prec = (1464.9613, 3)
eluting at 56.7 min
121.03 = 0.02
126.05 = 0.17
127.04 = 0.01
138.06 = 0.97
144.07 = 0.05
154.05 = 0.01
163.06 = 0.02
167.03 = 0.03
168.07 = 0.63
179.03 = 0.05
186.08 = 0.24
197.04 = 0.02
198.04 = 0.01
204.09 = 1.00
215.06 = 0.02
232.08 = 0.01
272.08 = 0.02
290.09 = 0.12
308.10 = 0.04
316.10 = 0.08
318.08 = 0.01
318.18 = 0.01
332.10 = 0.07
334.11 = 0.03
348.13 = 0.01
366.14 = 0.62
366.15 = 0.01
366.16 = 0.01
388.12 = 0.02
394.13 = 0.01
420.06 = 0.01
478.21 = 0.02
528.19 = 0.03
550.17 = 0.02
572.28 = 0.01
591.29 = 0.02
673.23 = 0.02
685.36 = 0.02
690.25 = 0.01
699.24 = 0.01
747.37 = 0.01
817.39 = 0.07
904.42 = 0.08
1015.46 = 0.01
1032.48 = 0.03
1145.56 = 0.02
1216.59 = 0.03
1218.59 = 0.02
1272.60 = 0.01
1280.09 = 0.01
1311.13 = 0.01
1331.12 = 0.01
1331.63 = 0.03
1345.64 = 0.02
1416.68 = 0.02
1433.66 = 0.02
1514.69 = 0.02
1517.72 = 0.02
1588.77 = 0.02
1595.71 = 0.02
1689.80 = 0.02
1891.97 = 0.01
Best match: no peptide assigned
Measured neutral mass: 4391.862 Da

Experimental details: The sample was taken from Mus musculus. Experimental condition: material: blood plasma. Digestion: trypsin. Precursors were fragmented using HCD.